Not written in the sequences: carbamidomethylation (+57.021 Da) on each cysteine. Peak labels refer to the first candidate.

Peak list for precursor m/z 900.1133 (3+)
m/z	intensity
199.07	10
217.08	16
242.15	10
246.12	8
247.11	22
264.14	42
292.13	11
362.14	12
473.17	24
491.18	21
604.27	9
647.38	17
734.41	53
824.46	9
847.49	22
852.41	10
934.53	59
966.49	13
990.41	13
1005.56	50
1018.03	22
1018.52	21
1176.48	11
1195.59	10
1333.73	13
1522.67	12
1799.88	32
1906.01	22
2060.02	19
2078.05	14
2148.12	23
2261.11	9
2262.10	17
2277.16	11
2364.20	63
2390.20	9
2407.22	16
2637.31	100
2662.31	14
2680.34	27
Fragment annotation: -
Plausible peptides: no reliable match
Neutral mass: 2697.318 Da

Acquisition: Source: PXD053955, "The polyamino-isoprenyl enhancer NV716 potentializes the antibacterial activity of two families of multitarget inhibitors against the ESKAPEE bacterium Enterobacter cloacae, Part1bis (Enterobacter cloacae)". Species sampled: Enterobacter cloacae. The sample was digested using trypsin. The mass spectrometer was Q Exactive Plus. Where isotope peaks gave a fragment's charge, it was converted to its singly charged m/z.